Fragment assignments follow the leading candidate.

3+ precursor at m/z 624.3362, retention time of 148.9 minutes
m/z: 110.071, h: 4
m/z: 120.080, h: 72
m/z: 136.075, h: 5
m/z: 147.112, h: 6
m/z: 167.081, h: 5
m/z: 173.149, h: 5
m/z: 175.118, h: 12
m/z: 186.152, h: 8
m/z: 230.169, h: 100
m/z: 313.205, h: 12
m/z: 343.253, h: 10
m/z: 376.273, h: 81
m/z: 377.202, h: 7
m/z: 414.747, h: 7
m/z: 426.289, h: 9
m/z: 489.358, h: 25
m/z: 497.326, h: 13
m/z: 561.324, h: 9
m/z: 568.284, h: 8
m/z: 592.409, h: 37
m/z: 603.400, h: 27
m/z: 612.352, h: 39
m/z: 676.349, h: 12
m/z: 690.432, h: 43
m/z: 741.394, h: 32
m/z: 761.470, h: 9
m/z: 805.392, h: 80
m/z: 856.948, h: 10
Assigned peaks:
376.273 y1 +K[TMT6plex]
489.358 y2 +I
603.400 y3 +N
690.432 y4 +S
761.470 y5 +A
377.202 b1 +[TMT6plex]-M[Oxidation]
561.324 b3 +LA
676.349 b4 +D
805.392 b5 +E
426.289 b2-CH4SO
497.326 b3-CH4SO
612.352 b4-CH4SO
741.394 b5-CH4SO
120.080 immonium F
230.169 tag ion
Best match: [TMT6plex]-M[Oxidation]LADEFGTASNIK[TMT6plex]
How sure: 0.99
Also possible: n/a
Mods: a TMT 6/10/11-plex tag on the N-terminus, oxidation on M1 and a TMT 6/10/11-plex tag on K13; Chemical formula: C76[13C]8H137N17[15N]2O26S; Calculated monoisotopic mass: 1869.9912 Da; Precursor mass error: -2.4 ppm; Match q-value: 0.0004; Stretches of unproven order: L2-A3, F6-T8

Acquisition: Species listed for the study: Mus musculus and Rattus norvegicus. The peptides result from digestion with trypsin. Mass spectrometer used: Q Exactive HF.